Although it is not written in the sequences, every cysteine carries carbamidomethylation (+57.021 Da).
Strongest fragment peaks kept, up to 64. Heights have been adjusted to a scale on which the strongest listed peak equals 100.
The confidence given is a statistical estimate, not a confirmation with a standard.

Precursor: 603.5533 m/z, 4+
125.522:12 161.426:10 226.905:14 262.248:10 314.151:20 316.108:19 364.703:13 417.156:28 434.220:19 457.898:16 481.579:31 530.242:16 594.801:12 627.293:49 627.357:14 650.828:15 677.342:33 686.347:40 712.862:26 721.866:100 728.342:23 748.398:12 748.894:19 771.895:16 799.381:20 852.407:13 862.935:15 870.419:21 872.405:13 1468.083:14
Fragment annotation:
721.866 → b16 2+
627.293 → y5
686.347 → b15 2+
677.342 → b15-H2O 2+
481.579 → b16 3+
417.156 → y3
712.862 → b16-H2O 2+
728.342 → y6
870.419 → y8
799.381 → y7
314.151 → y5 2+
434.220 → b14 3+
316.108 → y2
530.242 → y4
457.898 → b15 3+
650.828 → b14 2+
852.407 → y8-H2O
Possible peptides:
#1 DRSRRAGSGVGSGGAAVAATPLTHC | 90%
Modifications: only the fixed ones | Molecular formula: C96H163N37O34S | Calculated monoisotopic mass: 2410.1884 Da | Explained intensity: 74% | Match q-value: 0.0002 | Precursor neutral mass: 2410.184 Da

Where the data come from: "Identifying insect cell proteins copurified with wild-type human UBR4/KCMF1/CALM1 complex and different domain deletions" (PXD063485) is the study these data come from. The sample under study is from Trichoplusia ni. Conditions of this sample: strain: High Five cells; material: purified recombinant human UBR4/KCMF1/CALM1 complex with copurified insect proteins; extract: HisTrap affinity and size-exclusion purification. Cleavage enzyme: Asp-N. The instrument in this experiment was Orbitrap Exploris 480; ions were fragmented by HCD.